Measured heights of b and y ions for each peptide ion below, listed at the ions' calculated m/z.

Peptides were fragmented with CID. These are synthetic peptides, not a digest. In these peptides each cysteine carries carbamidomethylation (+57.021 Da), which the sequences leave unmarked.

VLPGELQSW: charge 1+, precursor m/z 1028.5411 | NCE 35
[609.361,2] "b6"
[719.336,1] "y6"
[737.419,9] "b7"
[816.389,100] "y7"
[824.451,10] "b8"

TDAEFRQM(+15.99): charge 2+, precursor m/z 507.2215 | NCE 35
[166.053,7] "y1"
[217.082,37] "b2"
[288.119,23] "b3"
[294.112,9] "y2"
[399.184,42] "y6^2"
[417.162,37] "b4"
[424.698,2] "b7^2"
[450.213,45] "y3"
[456.698,6] "y7^2"
[564.230,13] "b5"
[597.281,100] "y4"
[720.331,21] "b6"
[726.324,38] "y5"
[797.361,63] "y6"
[848.390,15] "b7"
[912.388,2] "y7"

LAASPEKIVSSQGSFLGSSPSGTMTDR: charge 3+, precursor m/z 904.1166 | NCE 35
[343.198,2] "b4"
[391.194,3] "y3"
[432.698,4] "y8^2"
[476.214,2] "y9^2"
[522.234,6] "y4"
[569.293,2] "b6"
[604.782,5] "y12^2"
[606.335,3] "b12^2"
[623.282,2] "y5"
[634.846,3] "b13^2"
[678.317,5] "y13^2"
[680.303,9] "y6"
[697.388,2] "b7"
[721.833,2] "y14^2"
[750.343,4] "y15^2"
[751.896,7] "b15^2"
[767.335,5] "y7"
[808.438,42] "b16^2"
[810.472,6] "b8"
[814.373,5] "y16^2"
[836.949,25] "b17^2"
[857.889,6] "y17^2"
[864.388,100] "y8"
[880.465,29] "b18^2"
[909.540,6] "b9"
[923.981,21] "b19^2"
[950.939,1] "y19^2"
[951.420,30] "y9"
[972.507,6] "b20^2"
[996.572,3] "b10"
[1007.481,3] "y20^2"
[1016.023,4] "b21^2"
[1038.452,29] "y10"
[1071.528,1] "y21^2"
[1083.604,3] "b11"
[1095.474,76] "y11"
[1160.578,4] "b24^2"
[1184.576,4] "y23^2"
[1208.558,15] "y12"
[1211.102,5] "b25^2"
[1211.663,8] "b12"
[1263.611,3] "y25^2"
[1268.684,6] "b13"
[1355.626,4] "y13"
[1502.785,4] "b15"

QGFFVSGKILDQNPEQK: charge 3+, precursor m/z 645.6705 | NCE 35
[275.171,4] "y2"
[333.156,5] "b3"
[372.188,4] "y6^2"
[429.701,2] "y7^2"
[480.224,2] "b4"
[486.243,4] "y8^2"
[501.267,15] "y4"
[542.785,2] "y9^2"
[579.293,5] "b5"
[596.822,18] "b11^2"
[606.833,2] "y10^2"
[615.310,13] "y5"
[635.344,18] "y11^2"
[678.859,100] "y12^2"
[717.872,4] "b13^2"
[728.394,42] "y13^2"
[743.368,36] "y6"
[801.928,29] "y14^2"
[830.920,4] "b15^2"
[858.395,15] "y7"
[875.462,16] "y15^2"
[894.949,4] "b16^2"
[903.973,4] "y16^2"
[971.479,5] "y8"
[1084.563,2] "y9"

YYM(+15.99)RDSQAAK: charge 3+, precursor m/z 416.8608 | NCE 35
[147.113,6] "y1"
[218.150,2] "y2"
[289.187,7] "y3"
[310.156,2] "y6^2"
[315.639,2] "b4^2"
[327.134,10] "b2"
[373.152,12] "b5^2"
[388.206,11] "y7^2"
[461.724,97] "y8^2"
[474.169,1] "b3"
[480.698,4] "b7^2"
[504.278,9] "y5"
[516.216,10] "b8^2"
[543.256,100] "y9^2"
[551.735,6] "b9^2"
[619.305,2] "y6"

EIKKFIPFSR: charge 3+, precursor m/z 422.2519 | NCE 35
[175.119,3] "y1"
[243.134,12] "b2"
[253.640,68] "y4^2"
[262.151,7] "y2"
[310.182,2] "y5^2"
[323.700,1] "b5^2"
[371.229,8] "b3"
[380.242,42] "b6^2"
[383.716,4] "y6^2"
[409.219,15] "y3"
[428.768,2] "b7^2"
[447.763,4] "y7^2"
[499.324,5] "b4"
[502.302,3] "b8^2"
[506.272,100] "y4"
[511.811,21] "y8^2"
[568.353,4] "y9^2"
[619.356,2] "y5"
[646.392,15] "b5"
[759.476,18] "b6"
[766.425,2] "y6"

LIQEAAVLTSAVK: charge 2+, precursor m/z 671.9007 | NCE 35
[227.175,6] "b2"
[246.181,4] "y2"
[317.218,11] "y3"
[355.234,13] "b3"
[404.250,53] "y4"
[430.266,2] "y9^2"
[484.277,14] "b4"
[505.298,61] "y5"
[555.314,31] "b5"
[558.817,100] "y11^2"
[615.359,5] "y12^2"
[618.382,66] "y6"
[626.351,37] "b6"
[717.451,53] "y7"
[725.419,38] "b7"
[788.488,65] "y8"
[838.503,44] "b8"
[859.525,34] "y9"
[939.551,41] "b9"
[988.567,42] "y10"
[1026.583,5] "b10"
[1097.620,3] "b11"
[1116.626,35] "y11"
[1196.688,36] "b12"

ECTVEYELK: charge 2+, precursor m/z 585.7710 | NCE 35
[260.197,7] "y2"
[290.081,4] "b2"
[389.239,18] "y3"
[390.711,2] "y6^2"
[391.128,2] "b3"
[441.234,2] "y7^2"
[521.250,1] "y8^2"
[552.303,48] "y4"
[619.239,1] "b5"
[681.345,100] "y5"
[780.414,16] "y6"
[782.303,1] "b6"
[881.461,24] "y7"
[911.345,2] "b7"
[1024.429,1] "b8"

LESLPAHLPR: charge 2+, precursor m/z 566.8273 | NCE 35
[175.119,1] "y1"
[243.134,11] "b2"
[272.172,10] "y2"
[330.166,15] "b3"
[345.706,15] "y6^2"
[385.256,9] "y3"
[402.248,5] "y7^2"
[431.245,2] "b8^2"
[443.250,3] "b4"
[445.764,27] "y8^2"
[510.285,6] "y9^2"
[522.315,7] "y4"
[540.303,1] "b5"
[593.352,5] "y5"
[690.405,100] "y6"
[748.399,5] "b7"
[803.489,3] "y7"
[861.483,8] "b8"
[890.521,22] "y8"
[958.536,2] "b9"

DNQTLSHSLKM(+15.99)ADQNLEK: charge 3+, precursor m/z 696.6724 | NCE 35
[230.077,7] "b2"
[276.155,4] "y2"
[358.136,7] "b3"
[442.199,5] "b8^2"
[459.183,5] "b4"
[482.724,5] "y8^2"
[503.282,5] "y4"
[546.771,9] "y9^2"
[572.267,4] "b5"
[603.313,9] "y10^2"
[631.341,42] "y5"
[636.306,5] "b11^2"
[646.829,31] "y11^2"
[659.299,15] "b6"
[671.825,11] "b12^2"
[715.359,15] "y12^2"
[729.338,27] "b13^2"
[746.368,18] "y6"
[758.875,55] "y13^2"
[793.367,5] "b14^2"
[796.358,5] "b7"
[815.417,47] "y14^2"
[817.405,16] "y7"
[850.389,5] "b15^2"
[865.941,100] "y15^2"
[883.390,7] "b8"
[906.931,7] "b16^2"
[929.970,25] "y16^2"
[964.440,22] "y8"
[971.452,16] "b17^2"
[996.474,16] "b9"
[1092.535,4] "y9"
[1124.569,7] "b10"

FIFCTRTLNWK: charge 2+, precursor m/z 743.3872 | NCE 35
[261.160,9] "b2"
[333.192,15] "y2"
[408.228,4] "b3"
[409.238,2] "y6^2"
[413.207,2] "b6^2"
[447.235,13] "y3"
[520.273,2] "b8^2"
[539.777,12] "y8^2"
[560.319,20] "y4"
[568.259,4] "b4"
[577.295,3] "b9^2"
[613.311,100] "y9^2"
[661.367,14] "y5"
[669.307,2] "b5"
[669.853,25] "y10^2"
[817.468,9] "y6"
[825.408,12] "b6"
[918.516,17] "y7"
[926.455,12] "b7"
[1039.539,32] "b8"
[1078.546,23] "y8"
[1153.582,58] "b9"
[1225.615,41] "y9"
[1338.699,1] "y10"
[1339.662,25] "b10"

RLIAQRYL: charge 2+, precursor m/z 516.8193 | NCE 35
[270.192,5] "b2"
[295.165,14] "y2"
[369.740,100] "b6^2"
[383.277,27] "b3"
[451.266,95] "y3"
[454.314,24] "b4"
[579.325,5] "y4"
[582.372,32] "b5"
[650.362,27] "y5"
[763.446,43] "y6"
[876.530,43] "y7"